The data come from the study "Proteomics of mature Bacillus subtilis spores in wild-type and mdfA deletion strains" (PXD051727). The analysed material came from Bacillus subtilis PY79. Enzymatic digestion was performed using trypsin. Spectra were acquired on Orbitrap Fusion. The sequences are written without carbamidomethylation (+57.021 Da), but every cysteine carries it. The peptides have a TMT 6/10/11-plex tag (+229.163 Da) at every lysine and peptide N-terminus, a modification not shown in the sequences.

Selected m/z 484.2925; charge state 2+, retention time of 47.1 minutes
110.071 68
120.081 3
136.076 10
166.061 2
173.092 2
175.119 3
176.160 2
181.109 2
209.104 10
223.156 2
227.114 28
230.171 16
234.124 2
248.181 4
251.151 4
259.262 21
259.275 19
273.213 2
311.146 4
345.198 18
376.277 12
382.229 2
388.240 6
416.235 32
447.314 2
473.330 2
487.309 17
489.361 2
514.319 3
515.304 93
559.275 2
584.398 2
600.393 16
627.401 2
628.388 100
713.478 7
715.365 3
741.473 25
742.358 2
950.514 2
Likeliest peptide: DAVLLHA (prob. 0.90)
Modified residues: only the fixed ones
Formula: C41[13C]4H75N10[15N]O12
Matched intensity: 80%
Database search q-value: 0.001
Source protein: Sporulation protein YpeB (ypeB, P38490)
Species: Bacillus subtilis
Peptide ends: one end was not made by the enzyme
Order taken from the database: H6-A7
Matched peaks: 110.071 [Imm-H], 209.104 [y2-H2O], 223.156 [int LH-CO], 227.114 [y2], 230.171 [cleaved tag], 251.151 [int LH], 345.198 [b1], 388.240 [a2], 416.235 [b2], 487.309 [a3], 515.304 [b3], 600.393 [a4], 628.388 [b4], 713.478 [a5], 741.473 [b5]